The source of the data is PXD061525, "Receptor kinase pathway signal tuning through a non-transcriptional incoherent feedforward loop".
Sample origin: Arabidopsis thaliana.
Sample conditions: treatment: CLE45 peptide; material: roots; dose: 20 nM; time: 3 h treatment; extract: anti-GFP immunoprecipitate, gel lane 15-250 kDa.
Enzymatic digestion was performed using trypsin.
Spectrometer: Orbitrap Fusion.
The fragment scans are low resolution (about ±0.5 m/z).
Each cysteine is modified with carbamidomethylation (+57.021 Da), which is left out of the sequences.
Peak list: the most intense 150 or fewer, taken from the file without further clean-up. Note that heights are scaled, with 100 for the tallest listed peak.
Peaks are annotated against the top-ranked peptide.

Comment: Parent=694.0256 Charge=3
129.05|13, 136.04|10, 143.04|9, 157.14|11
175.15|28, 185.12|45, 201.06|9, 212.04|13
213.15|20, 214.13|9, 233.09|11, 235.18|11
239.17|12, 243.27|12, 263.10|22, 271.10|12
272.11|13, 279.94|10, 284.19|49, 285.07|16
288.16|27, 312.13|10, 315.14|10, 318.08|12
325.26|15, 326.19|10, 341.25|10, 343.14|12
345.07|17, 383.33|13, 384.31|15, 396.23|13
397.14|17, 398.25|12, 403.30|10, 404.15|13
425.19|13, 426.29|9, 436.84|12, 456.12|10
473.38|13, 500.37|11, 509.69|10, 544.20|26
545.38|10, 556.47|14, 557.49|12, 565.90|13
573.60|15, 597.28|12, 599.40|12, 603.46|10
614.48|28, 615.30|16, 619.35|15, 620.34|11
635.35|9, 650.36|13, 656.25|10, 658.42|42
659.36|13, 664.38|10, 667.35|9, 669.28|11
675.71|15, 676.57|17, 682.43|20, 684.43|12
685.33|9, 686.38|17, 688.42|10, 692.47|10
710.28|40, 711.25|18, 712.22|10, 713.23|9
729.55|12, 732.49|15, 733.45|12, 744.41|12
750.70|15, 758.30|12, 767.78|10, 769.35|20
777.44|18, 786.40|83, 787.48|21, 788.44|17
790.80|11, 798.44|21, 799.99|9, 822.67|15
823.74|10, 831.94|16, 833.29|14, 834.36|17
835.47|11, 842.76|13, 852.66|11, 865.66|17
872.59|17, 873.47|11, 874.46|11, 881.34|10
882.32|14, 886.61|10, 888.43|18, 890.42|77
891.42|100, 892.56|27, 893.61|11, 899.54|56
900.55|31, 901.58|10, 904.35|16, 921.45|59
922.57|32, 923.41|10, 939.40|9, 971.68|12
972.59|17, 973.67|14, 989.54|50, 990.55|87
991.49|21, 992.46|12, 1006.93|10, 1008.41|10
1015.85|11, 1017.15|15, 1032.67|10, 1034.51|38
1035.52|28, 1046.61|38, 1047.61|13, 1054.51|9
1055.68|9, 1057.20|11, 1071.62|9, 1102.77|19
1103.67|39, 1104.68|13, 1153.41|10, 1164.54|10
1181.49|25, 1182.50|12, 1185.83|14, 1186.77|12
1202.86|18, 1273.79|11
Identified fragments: y1 175.15 | y2 288.16 | y4 473.38 | y6 658.42 | y7 786.40 | y8 899.54 | y9 1046.61 | y11 1273.79 | b6 710.28 | b8 921.45 | b9 1034.51 | b10 1181.49 | y1-H2O 157.14 | b8-NH3 904.35 | y6 iso1 659.36 | b6 iso1 711.25 | y7 iso1 787.48 | y8 iso1 900.55 | b8 iso1 922.57 | b9 iso1 1035.52 | y9 iso1 1047.61 | b10 iso1 1182.50
Putative peptide: KFDDGFPNLFIQNAQGIR [high]
Mods: none
Chemical formula: C95H142N26O27
Matched intensity: 24%
Bonds covered: 10 of 17
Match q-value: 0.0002